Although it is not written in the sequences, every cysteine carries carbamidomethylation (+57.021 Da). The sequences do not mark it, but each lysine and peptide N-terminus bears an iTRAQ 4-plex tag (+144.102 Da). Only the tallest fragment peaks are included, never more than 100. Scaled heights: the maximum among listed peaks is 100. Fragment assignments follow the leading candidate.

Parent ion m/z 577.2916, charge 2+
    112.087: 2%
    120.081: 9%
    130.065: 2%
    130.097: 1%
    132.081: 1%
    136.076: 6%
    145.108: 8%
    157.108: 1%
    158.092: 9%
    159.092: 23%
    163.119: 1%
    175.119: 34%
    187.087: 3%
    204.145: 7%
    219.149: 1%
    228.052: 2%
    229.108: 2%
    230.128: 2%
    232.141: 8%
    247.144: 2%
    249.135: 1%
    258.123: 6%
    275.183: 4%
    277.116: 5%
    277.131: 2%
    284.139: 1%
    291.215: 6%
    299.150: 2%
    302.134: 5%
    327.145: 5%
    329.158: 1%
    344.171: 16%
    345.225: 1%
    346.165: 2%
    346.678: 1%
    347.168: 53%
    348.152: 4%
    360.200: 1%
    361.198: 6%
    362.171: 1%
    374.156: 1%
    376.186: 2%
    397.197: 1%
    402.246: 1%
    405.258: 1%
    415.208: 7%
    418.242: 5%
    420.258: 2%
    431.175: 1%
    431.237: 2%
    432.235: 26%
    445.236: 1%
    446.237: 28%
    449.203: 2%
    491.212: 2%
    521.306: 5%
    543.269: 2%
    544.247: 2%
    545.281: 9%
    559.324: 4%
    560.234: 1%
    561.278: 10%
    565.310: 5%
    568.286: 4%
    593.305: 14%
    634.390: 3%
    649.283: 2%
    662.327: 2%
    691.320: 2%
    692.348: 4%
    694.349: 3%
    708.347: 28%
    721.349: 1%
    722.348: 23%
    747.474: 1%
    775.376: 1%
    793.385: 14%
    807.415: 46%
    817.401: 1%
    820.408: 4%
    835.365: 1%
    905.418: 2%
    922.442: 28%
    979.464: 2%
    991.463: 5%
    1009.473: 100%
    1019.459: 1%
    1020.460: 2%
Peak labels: 112.087 is immonium R-NH3 | 120.081 is immonium F | 145.108 is tag ion | 157.108 is y1-H2O | 158.092 is y1-NH3 | 159.092 is immonium W | 175.119 is y1 | 204.145 is a1 | 219.149 is int VF-CO | 230.128 is int AW-CO | 232.141 is b1 | 247.144 is int VF | 258.123 is int AW | 277.116 is int FE | 329.158 is b2-H2O | 344.171 is y2-NH3 | 346.165 is y5-NH3^2 | 347.168 is b2 | 361.198 is y2 | 362.171 is int DVF | 376.186 is int VFE | 415.208 is y3-NH3 | 418.242 is a3 | 432.235 is y3 | 446.237 is b3 | 491.212 is int DVFE | 543.269 is y4-H2O | 544.247 is y4-NH3 | 561.278 is y4 | 565.310 is a4 | 568.286 is precursor-H2O^2 | 593.305 is b4 | 691.320 is y5-NH3 | 694.349 is a5 | 708.347 is y5 | 722.348 is b5 | 775.376 is b6-H2O | 793.385 is b6 | 807.415 is y6 | 905.418 is y7-NH3 | 922.442 is y7 | 979.464 is b7
Candidate: SDVFEAWR (99%)
Modifications: only the fixed ones; Mass error: +0.1 ppm; Share of listed intensity explained: 68%; Backbone bonds with an ion: 7 of 7; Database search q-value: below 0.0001; Protein match: Alpha-N-acetylglucosaminidase (Naglu, O88325); Organism: Mus musculus; Precursor neutral mass: 1152.569 Da

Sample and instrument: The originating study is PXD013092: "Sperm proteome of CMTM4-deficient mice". Material from Mus musculus was analysed. Conditions of this sample: material: sperm; itraq mix: Cmtm4 knockout and wild type. Enzymatic digestion was performed using trypsin. Acquisition was done on Q Exactive.